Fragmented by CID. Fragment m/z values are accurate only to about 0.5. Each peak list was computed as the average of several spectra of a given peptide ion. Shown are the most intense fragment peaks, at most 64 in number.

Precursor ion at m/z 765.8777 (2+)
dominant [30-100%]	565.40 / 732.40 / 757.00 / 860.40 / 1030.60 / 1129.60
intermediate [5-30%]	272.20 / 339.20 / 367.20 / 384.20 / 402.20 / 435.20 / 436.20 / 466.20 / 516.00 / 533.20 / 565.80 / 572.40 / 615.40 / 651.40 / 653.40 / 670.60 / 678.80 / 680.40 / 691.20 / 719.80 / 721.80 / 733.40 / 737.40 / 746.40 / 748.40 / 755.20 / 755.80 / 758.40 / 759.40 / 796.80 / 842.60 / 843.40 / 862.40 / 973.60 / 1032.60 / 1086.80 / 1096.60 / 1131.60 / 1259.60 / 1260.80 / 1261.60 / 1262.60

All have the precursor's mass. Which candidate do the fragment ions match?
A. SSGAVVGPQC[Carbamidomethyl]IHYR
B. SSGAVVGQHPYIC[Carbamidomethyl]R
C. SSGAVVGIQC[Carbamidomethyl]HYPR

Best fit: C
Totals of matched b and y ions: 8 for A, 7 for B and 14 for C.

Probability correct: 99%
Identified fragments:
y2 272.20
b5-18 384.20
b5 402.20
y3 435.20
y8(2+) 516.00
y9(2+) 565.40
y4 572.40
b8-18 653.40
y5 732.40
y5 isotope 733.40
p-18(2+) 757.00
y6 860.40
y7 973.60
y8 1030.60
b11 1096.60
y9 1129.60
b12 1259.60